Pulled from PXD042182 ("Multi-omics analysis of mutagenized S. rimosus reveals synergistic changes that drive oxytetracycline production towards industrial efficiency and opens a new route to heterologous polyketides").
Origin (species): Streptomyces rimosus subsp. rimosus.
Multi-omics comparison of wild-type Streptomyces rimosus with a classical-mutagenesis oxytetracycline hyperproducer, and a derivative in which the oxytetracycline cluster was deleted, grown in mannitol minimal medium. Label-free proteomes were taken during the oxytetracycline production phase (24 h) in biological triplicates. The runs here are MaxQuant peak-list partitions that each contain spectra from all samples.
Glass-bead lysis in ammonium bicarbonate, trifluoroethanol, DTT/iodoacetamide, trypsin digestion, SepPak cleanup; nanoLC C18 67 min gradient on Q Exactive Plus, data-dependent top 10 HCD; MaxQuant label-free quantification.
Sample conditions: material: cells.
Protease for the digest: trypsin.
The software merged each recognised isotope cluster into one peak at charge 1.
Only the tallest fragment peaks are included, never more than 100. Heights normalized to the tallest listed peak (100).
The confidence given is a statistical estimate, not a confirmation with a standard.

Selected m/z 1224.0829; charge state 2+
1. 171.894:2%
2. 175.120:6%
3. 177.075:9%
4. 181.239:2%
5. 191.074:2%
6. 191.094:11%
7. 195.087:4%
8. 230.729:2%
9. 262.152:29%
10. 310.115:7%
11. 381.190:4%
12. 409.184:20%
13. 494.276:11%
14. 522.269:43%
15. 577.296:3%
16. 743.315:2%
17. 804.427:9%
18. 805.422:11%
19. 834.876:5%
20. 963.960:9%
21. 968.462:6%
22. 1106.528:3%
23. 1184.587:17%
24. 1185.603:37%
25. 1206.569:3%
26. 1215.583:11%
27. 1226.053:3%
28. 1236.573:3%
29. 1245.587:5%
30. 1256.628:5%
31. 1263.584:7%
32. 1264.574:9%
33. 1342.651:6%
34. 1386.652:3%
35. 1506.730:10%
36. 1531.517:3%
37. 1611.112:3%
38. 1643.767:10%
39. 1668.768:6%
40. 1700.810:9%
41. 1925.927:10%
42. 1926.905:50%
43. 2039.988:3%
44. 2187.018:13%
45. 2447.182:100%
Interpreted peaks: 175.120 y1 +R, 262.152 y2 +S, 577.296 y5 +SID, 804.427 y7 +LN, 1184.587 y11, 1342.651 y13 +SA, 1925.927 y18, 195.087 b2 +HG, 310.115 b3 +D, 409.184 b4 +V, 522.269 b5 +L, 1263.584 b12, 1643.767 b16, 177.075 b2-H2O, 1245.587 b12-H2O, 381.190 a4, 494.276 a5, 1215.583 prec-NH3++, 2447.182 prec
Interpretation: HGDVLPEGHYSAPPADLNSIDSR
How sure: fairly high
PTMs: none; Monoisotopic mass: 2446.1513 Da; Mass error: -0.0 ppm; Matched intensity: 59%; Bonds covered: 10 of 22; Source protein: Diaminopimelate decarboxylase (lysA1, A0ABY3Z065); Organism: Streptomyces rimosus; Neutral mass: 2446.151 Da; Stretches of unproven order: H1-G2, P6-Y10, S11-A12, P13-D16, L17-N18, S19-D21